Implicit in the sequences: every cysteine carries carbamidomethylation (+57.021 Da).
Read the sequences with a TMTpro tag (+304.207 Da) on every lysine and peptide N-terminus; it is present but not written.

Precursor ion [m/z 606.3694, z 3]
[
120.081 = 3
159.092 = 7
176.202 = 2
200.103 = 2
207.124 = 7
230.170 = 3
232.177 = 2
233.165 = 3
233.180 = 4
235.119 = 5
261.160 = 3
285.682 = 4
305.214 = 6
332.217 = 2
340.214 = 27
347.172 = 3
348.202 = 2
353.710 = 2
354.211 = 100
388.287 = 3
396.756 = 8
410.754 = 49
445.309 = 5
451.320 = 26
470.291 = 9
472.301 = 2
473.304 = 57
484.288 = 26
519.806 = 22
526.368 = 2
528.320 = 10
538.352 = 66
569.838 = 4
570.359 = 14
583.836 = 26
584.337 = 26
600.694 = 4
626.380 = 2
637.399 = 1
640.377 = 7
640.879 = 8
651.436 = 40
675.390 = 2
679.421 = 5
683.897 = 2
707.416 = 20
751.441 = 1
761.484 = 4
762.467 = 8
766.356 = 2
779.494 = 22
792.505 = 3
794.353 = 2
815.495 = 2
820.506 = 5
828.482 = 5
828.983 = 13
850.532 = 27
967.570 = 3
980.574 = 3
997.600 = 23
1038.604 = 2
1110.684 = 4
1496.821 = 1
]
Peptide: PAPHLFAQLSK 99%
Calculated mass: 1816.0856 Da
Intensity explained: 84%
Backbone bonds with an ion: 9 of 10
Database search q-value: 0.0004
Species: Mus musculus
Precursor neutral mass: 1816.086 Da
Order not shown by the fragments: P1-A2
Fragment matches:
451.320	y1 +K
538.352	y2 +S
651.436	y3 +L
779.494	y4 +Q
850.532	y5 +A
997.600	y6 +F
1110.684	y7 +L
473.304	b2 +PA
570.359	b3 +P
707.416	b4 +H
354.211	b4²⁺
820.506	b5 +L
410.754	b5²⁺
967.570	b6 +F
484.288	b6²⁺
1038.604	b7 +A
519.806	b7²⁺
583.836	b8²⁺ +Q
640.377	b9²⁺ +L
683.897	b10²⁺ +S
761.484	y4-H2O
762.467	y4-NH3
980.574	y6-NH3
445.309	a2
679.421	a4
792.505	a5
600.694	precursor-NH3³⁺
200.103	int AQ
207.124	int PH-CO
233.165	int LF-CO
235.119	int PH
261.160	int LF
347.172	int FAQ
348.202	int PHL
120.081	Imm-F
305.214	tag ion
584.337	b8²⁺+i
640.879	b9²⁺+i

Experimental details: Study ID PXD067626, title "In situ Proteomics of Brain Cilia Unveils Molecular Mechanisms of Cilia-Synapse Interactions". Taxonomy: Mus musculus. The sample: extract: streptavidin-enriched biotinylated proteins; fraction: fraction 11. The peptides come from proteins digested with trypsin. How were the ions fragmented? By HCD.